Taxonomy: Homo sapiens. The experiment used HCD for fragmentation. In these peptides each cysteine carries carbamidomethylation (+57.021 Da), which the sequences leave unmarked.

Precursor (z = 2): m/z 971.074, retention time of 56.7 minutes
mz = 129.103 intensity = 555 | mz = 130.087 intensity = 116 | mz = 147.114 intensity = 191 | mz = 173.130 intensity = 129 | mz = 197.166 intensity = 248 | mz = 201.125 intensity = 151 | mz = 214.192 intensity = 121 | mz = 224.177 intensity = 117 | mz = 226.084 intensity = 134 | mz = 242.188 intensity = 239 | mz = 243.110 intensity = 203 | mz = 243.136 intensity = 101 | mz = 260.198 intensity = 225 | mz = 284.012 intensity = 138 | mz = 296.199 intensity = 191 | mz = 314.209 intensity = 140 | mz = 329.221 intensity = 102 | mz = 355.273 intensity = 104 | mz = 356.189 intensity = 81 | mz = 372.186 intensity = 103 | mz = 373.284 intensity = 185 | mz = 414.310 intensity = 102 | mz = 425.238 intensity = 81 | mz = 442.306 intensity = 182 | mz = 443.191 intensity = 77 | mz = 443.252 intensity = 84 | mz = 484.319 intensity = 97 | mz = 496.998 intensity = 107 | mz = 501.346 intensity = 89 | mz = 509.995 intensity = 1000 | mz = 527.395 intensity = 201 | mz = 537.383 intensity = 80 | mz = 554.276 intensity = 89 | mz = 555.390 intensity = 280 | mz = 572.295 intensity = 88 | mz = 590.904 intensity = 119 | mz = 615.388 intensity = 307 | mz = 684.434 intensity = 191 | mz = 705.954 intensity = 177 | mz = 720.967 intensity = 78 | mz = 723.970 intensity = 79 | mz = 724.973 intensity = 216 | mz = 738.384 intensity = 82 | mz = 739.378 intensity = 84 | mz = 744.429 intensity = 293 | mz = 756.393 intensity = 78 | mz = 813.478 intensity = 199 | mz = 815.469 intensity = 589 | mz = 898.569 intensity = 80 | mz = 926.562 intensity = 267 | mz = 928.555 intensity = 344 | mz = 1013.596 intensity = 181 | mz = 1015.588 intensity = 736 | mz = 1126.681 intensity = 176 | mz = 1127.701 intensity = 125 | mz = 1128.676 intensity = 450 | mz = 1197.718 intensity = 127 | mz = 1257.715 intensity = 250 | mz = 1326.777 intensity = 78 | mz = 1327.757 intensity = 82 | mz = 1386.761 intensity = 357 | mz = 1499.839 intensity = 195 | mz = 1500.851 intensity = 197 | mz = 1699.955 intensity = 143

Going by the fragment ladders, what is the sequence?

The precursor ion (m/z 971.074, charge 2+) has a neutral mass of 1940.133 Da.

y series, reading in from the C-terminus, initial value water plus a proton (19.018):
y1 147.114: +128.096 = K
y2 260.198: +113.084 = L/I
y3 373.284: +113.086 = L/I
y4 501.346: +128.062 = Q
y5 615.388: +114.042 = N
y6 744.429: +129.041 = E
y7 815.469: +71.040 = A
y8 928.555: +113.086 = L/I
y9 1015.588: +87.033 = S
y10 1128.676: +113.088 = L/I
y11 1257.715: +129.039 = E
y12 1386.761: +129.046 = E
y13 1499.839: +113.078 = L/I
y15 1699.955: +200.116 = a gap that could be L/I + S, or T + V
Mass difference, last y ion to MH+: 241.19 = a gap that could be K + L/I

In the b series, reading runs from the N-terminus and begins at a proton (1.007):
b2 242.188: +241.181 = a gap that could be K + L/I
b3 329.221: +87.033 = S
b4 442.306: +113.085 = L/I
b5 555.390: +113.084 = L/I
b6 684.434: +129.044 = E
b7 813.478: +129.044 = E
b8 926.562: +113.084 = L/I
b9 1013.596: +87.034 = S
b10 1126.681: +113.085 = L/I
b11 1197.718: +71.037 = A

Result: (241.181 Da)SLLEELSLAENQLLK, incomplete where a mass is shown. I and L are not distinguished.

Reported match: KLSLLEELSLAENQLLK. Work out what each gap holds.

The gap of 241.181 is KL, calculated 241.179.
Whole peptide: calculated 1940.119 Da, measured 1940.133.

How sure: very high, 99%
Ion assignments: y1-H2O = 129.10 | y1-NH3 = 130.09 | y1 = 147.11 | int. LS-CO = 173.13 | int. LS = 201.13 | a2 = 214.19 | b2-H2O = 224.18 | b2 = 242.19 | int. NQ = 243.11 | int. LE = 243.14 | y2 = 260.20 | int. LSL-H2O = 296.20 | int. LSL = 314.21 | b3 = 329.22 | y3-H2O = 355.27 | y3 = 373.28 | a4 = 414.31 | b4 = 442.31 | int. AENQ = 443.19 | int. SLLE = 443.25 | y4-NH3 = 484.32 | y4 = 501.35 | a5 = 527.40 | b5-H2O = 537.38 | b5 = 555.39 | y5 = 615.39 | b6 = 684.43 | y6 = 744.43 | b7 = 813.48 | y7 = 815.47 | a8 = 898.57 | b8 = 926.56 | y8 = 928.56 | b9 = 1013.60 | y9 = 1015.59 | b10 = 1126.68 | y10 = 1128.68 | b11 = 1197.72 | y11 = 1257.72 | y12 = 1386.76 | y13 = 1499.84 | y13 M+1 = 1500.85 | y15 = 1699.96